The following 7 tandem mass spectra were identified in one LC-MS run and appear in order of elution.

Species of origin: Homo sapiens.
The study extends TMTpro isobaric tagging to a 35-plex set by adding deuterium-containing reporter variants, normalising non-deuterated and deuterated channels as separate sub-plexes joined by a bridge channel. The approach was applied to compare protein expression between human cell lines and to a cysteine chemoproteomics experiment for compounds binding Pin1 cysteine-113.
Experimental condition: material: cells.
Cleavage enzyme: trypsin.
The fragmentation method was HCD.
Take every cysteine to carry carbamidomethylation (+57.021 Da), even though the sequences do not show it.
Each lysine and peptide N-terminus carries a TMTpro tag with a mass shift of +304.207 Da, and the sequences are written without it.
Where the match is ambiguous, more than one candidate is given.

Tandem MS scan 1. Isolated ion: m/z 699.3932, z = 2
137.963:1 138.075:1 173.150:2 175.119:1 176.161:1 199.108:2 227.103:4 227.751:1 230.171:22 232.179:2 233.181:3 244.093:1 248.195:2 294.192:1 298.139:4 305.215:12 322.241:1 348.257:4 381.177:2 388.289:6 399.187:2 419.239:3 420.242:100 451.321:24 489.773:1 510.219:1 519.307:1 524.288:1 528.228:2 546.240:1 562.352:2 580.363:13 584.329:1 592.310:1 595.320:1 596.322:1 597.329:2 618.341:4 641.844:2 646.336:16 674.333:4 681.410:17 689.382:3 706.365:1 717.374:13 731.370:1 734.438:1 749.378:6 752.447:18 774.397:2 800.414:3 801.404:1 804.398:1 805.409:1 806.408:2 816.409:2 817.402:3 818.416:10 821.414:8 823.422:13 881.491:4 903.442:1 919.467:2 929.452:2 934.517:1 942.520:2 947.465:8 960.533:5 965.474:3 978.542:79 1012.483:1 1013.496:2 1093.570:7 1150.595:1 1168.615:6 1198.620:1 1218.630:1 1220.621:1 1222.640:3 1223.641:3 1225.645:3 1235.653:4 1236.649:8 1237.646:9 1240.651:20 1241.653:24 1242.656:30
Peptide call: DPEATEK [0.99]
Fragment assignments:
451.321	y1+
580.363	y2+
681.410	y3+
752.447	y4+
881.491	y5+
978.542	y6+
489.773	y6++
420.242	b1+
646.336	b3+
717.374	b4+
818.416	b5+
947.465	b6+
562.352	y2-H2O+
734.438	y4-H2O+
960.533	y6-H2O+
800.414	b5-H2O+
929.452	b6-H2O+
618.341	a3+
689.382	a4+
919.467	a6+
199.108	internal-PE-CO
227.103	internal-PE
298.139	internal-PEA
399.187	internal-PEAT
528.228	internal-PEATE
305.215	tag ion

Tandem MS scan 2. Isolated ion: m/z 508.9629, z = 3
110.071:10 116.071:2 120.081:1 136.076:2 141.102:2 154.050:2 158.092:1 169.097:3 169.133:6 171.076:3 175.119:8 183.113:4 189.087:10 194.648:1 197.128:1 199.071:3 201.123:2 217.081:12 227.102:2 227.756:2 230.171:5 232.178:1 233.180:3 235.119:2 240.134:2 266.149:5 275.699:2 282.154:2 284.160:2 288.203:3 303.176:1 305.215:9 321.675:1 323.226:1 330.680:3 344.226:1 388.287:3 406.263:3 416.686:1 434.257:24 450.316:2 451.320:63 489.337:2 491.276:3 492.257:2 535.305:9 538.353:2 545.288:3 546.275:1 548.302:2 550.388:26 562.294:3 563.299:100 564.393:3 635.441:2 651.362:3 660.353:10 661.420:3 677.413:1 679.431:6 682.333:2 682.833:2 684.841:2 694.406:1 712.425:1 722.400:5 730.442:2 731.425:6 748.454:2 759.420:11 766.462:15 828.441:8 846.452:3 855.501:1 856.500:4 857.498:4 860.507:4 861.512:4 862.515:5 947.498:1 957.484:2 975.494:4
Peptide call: EEPVSEVK [0.99]
Fragment assignments:
451.320	y1+
550.388	y2+
275.699	y2++
679.431	y3+
766.462	y4+
434.257	b1+
563.299	b2+
660.353	b3+
759.420	b4+
846.452	b5+
975.494	b6+
661.420	y3-H2O+
748.454	y4-H2O+
545.288	b2-H2O+
828.441	b5-H2O+
957.484	b6-H2O+
406.263	a1+
535.305	a2+
731.425	a4+
947.498	a6+
169.133	internal-PV-CO
189.087	internal-SE-CO
197.128	internal-PV
199.071	internal-SE-H2O
217.081	internal-SE
227.102	internal-EP
266.149	internal-PVS-H2O
284.160	internal-PVS
305.215	tag ion

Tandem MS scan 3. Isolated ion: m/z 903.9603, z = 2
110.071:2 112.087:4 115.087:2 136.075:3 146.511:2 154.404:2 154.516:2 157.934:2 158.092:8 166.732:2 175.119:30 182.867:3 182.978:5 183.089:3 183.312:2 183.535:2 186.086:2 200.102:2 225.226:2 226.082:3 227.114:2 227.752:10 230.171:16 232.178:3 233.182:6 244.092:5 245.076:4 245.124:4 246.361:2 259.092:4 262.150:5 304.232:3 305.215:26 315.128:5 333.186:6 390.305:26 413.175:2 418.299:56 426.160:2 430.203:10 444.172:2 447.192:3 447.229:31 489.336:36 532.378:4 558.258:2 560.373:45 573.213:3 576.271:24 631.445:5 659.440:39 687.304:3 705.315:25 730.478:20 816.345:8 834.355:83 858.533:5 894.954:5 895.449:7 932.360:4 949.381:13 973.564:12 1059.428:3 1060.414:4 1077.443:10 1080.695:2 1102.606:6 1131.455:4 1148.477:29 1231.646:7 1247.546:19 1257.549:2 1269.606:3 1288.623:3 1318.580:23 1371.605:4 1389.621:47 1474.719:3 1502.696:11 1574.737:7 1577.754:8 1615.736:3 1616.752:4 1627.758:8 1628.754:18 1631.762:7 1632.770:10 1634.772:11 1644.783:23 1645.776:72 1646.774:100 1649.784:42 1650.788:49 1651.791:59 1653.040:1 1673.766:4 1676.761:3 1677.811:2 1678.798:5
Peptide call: LAAVAQDEEENASR [0.99]
Fragment assignments:
175.119	y1+
262.150	y2+
333.186	y3+
447.229	y4+
576.271	y5+
705.315	y6+
834.355	y7+
949.381	y8+
1077.443	y9+
1148.477	y10+
1247.546	y11+
1318.580	y12+
1389.621	y13+
418.299	b1+
489.336	b2+
560.373	b3+
659.440	b4+
730.478	b5+
858.533	b6+
973.564	b7+
1102.606	b8+
1231.646	b9+
1474.719	b11+
158.092	y1-NH3+
245.124	y2-NH3+
430.203	y4-NH3+
558.258	y5-H2O+
687.304	y6-H2O+
816.345	y7-H2O+
932.360	y8-NH3+
1059.428	y9-H2O+
1060.414	y9-NH3+
1131.455	y10-NH3+
1371.605	y13-H2O+
390.305	a1+
532.378	a3+
631.445	a4+
894.954	p-H2O++
895.449	p-NH3++
186.086	internal-NA
200.102	internal-AQ
244.092	internal-QD
245.076	internal-DE
259.092	internal-EE
315.128	internal-AQD
444.172	internal-AQDE
112.087	imm R-NH3
305.215	tag ion

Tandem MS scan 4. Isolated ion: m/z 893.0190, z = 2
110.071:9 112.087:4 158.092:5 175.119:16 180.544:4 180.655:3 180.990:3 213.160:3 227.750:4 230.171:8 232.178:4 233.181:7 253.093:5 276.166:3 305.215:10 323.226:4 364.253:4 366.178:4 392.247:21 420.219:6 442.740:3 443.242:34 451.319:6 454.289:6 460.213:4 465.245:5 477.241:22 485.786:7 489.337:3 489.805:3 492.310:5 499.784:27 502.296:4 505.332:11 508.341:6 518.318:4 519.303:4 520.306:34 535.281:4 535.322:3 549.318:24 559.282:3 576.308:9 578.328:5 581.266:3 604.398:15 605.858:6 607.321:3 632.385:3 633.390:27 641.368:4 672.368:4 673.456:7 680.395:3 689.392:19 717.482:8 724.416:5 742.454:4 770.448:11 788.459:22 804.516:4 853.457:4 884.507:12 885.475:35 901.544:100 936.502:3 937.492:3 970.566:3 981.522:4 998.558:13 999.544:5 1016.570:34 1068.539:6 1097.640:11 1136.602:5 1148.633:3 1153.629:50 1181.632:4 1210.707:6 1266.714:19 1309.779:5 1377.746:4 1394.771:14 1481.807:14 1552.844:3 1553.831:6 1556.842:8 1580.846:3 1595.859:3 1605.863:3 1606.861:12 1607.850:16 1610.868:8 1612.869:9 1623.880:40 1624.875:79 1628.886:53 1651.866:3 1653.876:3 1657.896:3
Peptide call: SLVLSQESEGK [0.90]
Fragment assignments:
451.319	y1+
508.341	y2+
724.416	y4+
853.457	y5+
981.522	y6+
1068.539	y7+
1181.632	y8+
392.247	b1+
505.332	b2+
604.398	b3+
717.482	b4+
804.516	b5+
364.253	a1+
884.507	p-NH3++
305.215	tag ion

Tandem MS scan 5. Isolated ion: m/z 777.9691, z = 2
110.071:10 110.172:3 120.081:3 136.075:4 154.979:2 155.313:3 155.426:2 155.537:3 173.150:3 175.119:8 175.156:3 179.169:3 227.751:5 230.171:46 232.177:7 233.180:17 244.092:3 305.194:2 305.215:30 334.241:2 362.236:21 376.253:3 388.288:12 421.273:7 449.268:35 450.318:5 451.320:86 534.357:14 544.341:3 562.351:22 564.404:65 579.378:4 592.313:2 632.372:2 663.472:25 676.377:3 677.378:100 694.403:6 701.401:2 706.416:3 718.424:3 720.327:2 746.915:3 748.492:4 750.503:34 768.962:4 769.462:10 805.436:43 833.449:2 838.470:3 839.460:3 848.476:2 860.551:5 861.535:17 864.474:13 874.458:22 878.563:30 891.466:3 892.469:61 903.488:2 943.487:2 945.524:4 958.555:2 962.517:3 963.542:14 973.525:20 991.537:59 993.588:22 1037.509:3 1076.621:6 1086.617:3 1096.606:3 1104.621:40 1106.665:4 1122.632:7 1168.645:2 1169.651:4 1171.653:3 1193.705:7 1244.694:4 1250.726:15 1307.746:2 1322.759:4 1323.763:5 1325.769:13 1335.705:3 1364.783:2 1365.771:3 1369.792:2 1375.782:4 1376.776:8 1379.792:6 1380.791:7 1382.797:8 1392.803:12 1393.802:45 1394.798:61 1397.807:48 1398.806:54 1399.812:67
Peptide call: GSIDQSVLK [0.99]
Fragment assignments:
451.320	y1+
564.404	y2+
663.472	y3+
750.503	y4+
878.563	y5+
993.588	y6+
1106.665	y7+
1193.705	y8+
362.236	b1+
449.268	b2+
562.351	b3+
677.378	b4+
805.436	b5+
892.469	b6+
991.537	b7+
1104.621	b8+
860.551	y5-H2O+
861.535	y5-NH3+
544.341	b3-H2O+
874.458	b6-H2O+
973.525	b7-H2O+
1086.617	b8-H2O+
334.241	a1+
421.273	a2+
534.357	a3+
864.474	a6+
963.542	a7+
1076.621	a8+
768.962	p-H2O++
769.462	p-NH3++
244.092	internal-DQ
305.215	tag ion

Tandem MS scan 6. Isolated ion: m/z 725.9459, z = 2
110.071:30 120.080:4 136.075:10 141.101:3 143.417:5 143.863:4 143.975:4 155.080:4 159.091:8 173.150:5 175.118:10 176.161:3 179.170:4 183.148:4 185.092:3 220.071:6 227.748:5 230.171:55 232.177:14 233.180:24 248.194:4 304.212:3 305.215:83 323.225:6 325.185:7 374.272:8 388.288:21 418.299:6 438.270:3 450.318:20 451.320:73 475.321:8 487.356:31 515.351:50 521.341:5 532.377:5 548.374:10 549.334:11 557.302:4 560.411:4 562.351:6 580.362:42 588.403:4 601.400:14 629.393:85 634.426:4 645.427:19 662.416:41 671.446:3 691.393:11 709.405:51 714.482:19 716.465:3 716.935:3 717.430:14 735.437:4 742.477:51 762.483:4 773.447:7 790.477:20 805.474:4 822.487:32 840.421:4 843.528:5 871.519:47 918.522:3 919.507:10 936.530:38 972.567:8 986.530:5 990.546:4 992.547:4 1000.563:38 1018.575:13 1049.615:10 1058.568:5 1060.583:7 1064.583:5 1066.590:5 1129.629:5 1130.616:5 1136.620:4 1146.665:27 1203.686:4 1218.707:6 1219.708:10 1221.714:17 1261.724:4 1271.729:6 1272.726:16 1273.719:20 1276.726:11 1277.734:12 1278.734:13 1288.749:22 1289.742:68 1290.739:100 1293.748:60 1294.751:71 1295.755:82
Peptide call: PLNLEEK [0.90]
Fragment assignments:
451.320	y1+
580.362	y2+
709.405	y3+
822.487	y4+
936.530	y5+
1049.615	y6+
515.351	b2+
629.393	b3+
742.477	b4+
871.519	b5+
1000.563	b6+
562.351	y2-H2O+
691.393	y3-H2O+
918.522	y5-H2O+
919.507	y5-NH3+
374.272	a1+
487.356	a2+
601.400	a3+
714.482	a4+
843.528	a5+
972.567	a6+
716.935	p-H2O++
717.430	p-NH3++
305.215	tag ion

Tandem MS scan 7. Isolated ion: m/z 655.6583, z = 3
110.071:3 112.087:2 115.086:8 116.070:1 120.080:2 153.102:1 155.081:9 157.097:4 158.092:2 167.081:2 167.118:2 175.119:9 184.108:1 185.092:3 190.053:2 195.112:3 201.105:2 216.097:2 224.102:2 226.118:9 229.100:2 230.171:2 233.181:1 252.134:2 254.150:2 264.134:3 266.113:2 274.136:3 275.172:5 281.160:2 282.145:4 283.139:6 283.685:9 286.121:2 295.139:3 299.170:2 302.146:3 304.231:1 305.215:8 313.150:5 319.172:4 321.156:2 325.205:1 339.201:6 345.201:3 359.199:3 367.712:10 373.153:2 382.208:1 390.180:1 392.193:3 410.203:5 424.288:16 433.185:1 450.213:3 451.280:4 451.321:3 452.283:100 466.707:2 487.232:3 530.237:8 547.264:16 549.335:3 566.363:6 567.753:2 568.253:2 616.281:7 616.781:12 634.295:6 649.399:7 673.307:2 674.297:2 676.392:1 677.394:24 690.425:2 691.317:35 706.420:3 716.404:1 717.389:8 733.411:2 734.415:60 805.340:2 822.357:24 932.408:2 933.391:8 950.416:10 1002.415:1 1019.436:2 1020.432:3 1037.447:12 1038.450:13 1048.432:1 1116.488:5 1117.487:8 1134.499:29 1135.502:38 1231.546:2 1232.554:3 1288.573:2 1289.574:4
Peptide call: FPQGPPSQMGSPMGSR [0.99]
Fragment assignments:
175.119	y1+
319.172	y3+
450.213	y4+
547.264	y5+
274.136	y5++
634.295	y6+
691.317	y7+
822.357	y8+
950.416	y9+
1037.447	y10+
1134.499	y11+
567.753	y11++
1231.546	y12+
616.281	y12++
1288.573	y13+
452.283	b1+
549.335	b2+
677.394	b3+
734.415	b4+
158.092	y1-NH3+
302.146	y3-NH3+
433.185	y4-NH3+
530.237	y5-NH3+
673.307	y7-H2O+
674.297	y7-NH3+
932.408	y9-H2O+
933.391	y9-NH3+
466.707	y9-H2O++
1019.436	y10-H2O+
1116.488	y11-H2O+
716.404	b4-H2O+
717.389	b4-NH3+
424.288	a1+
649.399	a3+
706.420	a4+
155.081	internal-GP
157.097	internal-PS-CO
167.081	internal-PS-H2O
167.118	internal-PP-CO
185.092	internal-PS
195.112	internal-PP
201.105	internal-PM-CO
216.097	internal-SQ
226.118	internal-PQ
229.100	internal-PM
252.134	internal-GPP
264.134	internal-PPS-H2O
282.145	internal-PPS
283.139	internal-PQG
286.121	internal-PMG
295.139	internal-PSQ-H2O
313.150	internal-PSQ
373.153	internal-MGSP
410.203	internal-PPSQ
112.087	imm R-NH3
120.080	imm F
305.215	tag ion
568.253	y11++ M+1
1038.450	y10+ M+1
1135.502	y11+ M+1
1232.554	y12+ M+1